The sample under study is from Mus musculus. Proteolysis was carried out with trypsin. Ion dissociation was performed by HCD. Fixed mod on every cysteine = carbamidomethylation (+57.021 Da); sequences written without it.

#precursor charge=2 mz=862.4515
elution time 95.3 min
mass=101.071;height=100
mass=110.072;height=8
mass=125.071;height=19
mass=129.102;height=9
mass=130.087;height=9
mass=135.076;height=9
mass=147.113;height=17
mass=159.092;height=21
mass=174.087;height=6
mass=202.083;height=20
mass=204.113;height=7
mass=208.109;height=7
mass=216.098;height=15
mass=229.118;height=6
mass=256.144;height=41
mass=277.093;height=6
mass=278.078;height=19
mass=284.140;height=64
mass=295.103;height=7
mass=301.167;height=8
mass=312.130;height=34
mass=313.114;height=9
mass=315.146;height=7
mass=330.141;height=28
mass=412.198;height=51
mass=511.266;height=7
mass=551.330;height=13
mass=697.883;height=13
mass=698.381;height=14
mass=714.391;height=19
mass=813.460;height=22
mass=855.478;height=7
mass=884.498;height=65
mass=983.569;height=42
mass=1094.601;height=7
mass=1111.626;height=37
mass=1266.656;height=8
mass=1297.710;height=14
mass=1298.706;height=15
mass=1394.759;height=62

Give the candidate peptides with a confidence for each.
NSQPWQVAVYRFTK, 0.99

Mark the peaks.
Imm-Q 101.071
y1-H2O 129.102
y1-NH3 130.087
y1 147.113
Imm-W 159.092
a2 174.087
b2 202.083
internal SQ 216.098
internal PW-CO 256.144
internal PW 284.140
b3-H2O 312.130
b3-NH3 313.114
internal WQ 315.146
b3 330.141
internal QPW 412.198
internal PWQV 511.266
y4 551.330
y11^2+ 697.883
y11^2+ isotope 698.381
y5 714.391
y6 813.460
y7 884.498
y8 983.569
y9-NH3 1094.601
y9 1111.626
y10 1297.710
y10 isotope 1298.706
y11 1394.759

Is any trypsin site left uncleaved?
Missed sites: 1, after R11.

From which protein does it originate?
Kallikrein 1-related peptidase b5 (Klk1b5, P15945), residues 34 to 47 (not unique: other genes encoding it, 3).